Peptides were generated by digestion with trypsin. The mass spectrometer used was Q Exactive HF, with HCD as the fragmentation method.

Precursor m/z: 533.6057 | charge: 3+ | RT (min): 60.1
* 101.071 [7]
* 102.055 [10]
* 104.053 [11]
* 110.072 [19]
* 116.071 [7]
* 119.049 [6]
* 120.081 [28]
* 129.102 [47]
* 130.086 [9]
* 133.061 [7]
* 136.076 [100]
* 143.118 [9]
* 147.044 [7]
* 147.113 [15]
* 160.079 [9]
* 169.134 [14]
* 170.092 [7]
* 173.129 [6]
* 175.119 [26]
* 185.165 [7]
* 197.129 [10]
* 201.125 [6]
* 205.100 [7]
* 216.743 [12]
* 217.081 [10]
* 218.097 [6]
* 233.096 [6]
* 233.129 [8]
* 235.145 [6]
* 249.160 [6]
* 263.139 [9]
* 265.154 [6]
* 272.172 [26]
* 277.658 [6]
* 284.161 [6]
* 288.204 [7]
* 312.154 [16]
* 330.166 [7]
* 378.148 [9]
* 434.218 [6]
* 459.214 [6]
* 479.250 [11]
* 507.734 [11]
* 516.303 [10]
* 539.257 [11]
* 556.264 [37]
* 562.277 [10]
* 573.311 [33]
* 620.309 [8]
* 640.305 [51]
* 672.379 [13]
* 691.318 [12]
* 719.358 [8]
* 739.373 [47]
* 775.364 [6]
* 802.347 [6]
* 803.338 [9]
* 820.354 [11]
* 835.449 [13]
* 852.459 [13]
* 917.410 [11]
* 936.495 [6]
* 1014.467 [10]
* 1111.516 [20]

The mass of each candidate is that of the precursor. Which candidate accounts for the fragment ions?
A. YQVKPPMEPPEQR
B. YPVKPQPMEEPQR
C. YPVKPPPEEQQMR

Candidate C: YPVKPPPEEQQMR. b and y ions with a match: 1 for A, 6 for B and 12 for C.

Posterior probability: 0.99
Assignments: 101.071 -> imm(Q) | 102.055 -> imm(E) | 104.053 -> imm(M) | 136.076 -> imm(Y) | 175.119 -> y1 | 233.129 -> a2 | 434.218 -> y3 | 459.214 -> y7 2+ | 479.250 -> y12 3+ | 507.734 -> y8 2+ | 556.264 -> y9 2+ | 562.277 -> y4 | 620.309 -> y10 2+ | 691.318 -> y5 | 802.347 -> y6-H2O | 803.338 -> y6-NH3 | 820.354 -> y6 | 917.410 -> y7 | 1014.467 -> y8 | 1111.516 -> y9